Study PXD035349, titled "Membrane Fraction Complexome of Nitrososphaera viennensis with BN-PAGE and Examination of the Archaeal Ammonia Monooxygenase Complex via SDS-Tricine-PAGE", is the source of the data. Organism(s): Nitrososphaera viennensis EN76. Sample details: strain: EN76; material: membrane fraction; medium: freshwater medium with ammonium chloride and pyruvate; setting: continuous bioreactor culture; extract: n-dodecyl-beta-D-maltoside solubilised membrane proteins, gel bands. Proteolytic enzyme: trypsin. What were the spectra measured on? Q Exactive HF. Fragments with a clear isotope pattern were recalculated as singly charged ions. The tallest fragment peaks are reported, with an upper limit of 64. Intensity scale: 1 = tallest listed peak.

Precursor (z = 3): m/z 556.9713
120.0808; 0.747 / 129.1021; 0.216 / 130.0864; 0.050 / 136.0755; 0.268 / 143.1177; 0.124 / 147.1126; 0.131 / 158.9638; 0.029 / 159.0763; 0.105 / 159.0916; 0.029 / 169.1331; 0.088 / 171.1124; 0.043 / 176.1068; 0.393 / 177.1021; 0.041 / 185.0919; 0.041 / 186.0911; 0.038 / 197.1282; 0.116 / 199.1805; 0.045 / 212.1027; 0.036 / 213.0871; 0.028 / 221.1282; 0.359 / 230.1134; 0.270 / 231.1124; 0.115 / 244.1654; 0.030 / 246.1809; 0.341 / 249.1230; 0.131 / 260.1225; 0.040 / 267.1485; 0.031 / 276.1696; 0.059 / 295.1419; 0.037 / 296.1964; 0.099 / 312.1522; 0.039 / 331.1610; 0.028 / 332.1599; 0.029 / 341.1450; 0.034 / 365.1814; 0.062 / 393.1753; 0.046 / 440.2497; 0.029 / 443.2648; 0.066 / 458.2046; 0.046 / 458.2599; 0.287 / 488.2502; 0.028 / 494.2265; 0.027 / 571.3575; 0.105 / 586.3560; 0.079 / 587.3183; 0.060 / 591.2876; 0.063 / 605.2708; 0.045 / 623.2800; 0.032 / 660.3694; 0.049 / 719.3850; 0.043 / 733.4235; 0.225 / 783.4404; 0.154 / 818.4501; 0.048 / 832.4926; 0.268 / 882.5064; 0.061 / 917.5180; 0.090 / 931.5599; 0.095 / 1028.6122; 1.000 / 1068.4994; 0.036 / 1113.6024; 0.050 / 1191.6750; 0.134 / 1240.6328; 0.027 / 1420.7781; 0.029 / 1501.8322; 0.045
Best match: FTTGAYPVVFKPDVK [0.99]
Theoretical neutral mass: 1667.8923 Da
Mass error: -0.1 ppm
Intensity explained: 77%
Backbone bonds with an ion: 11 of 14
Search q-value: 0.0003
Source protein: Putative Mg-chelatase subunit (NVIE_008220, A0A060HIB4)
Taxon: Nitrososphaera viennensis
Measured neutral mass: 1667.892 Da
Residues the ladder does not order: F1-T2, G4-A5, P12-D13
Marked peaks: {"147.1126": "y1 +K", "246.1809": "y2 +V", "458.2599": "y4 +PD", "586.3560": "y5 +K", "733.4235": "y6 +F", "832.4926": "y7 +V", "931.5599": "y8 +V", "1028.6122": "y9 +P", "1191.6750": "y10 +Y", "660.3694": "y12^2 +GA", "1420.7781": "y13 +T", "249.1230": "b2 +FT", "129.1021": "y1-H2O", "130.0864": "y1-NH3", "440.2497": "y4-H2O", "231.1124": "b2-H2O", "332.1599": "b3-H2O", "623.2800": "b6-H2O", "221.1282": "a2", "159.0763": "internal TG", "169.1331": "internal PV-CO", "185.0919": "internal PD-CO", "197.1282": "internal PV", "212.1027": "internal TGA-H2O", "213.0871": "internal PD", "230.1134": "internal TGA", "260.1225": "internal TTG", "276.1696": "internal FK", "296.1964": "internal PVV", "312.1522": "internal PDV", "331.1610": "internal TTGA", "393.1753": "internal TGAY", "443.2648": "internal PVVF", "488.2502": "internal FKPD", "571.3575": "internal PVVFK", "120.0808": "immonium F", "136.0755": "immonium Y"}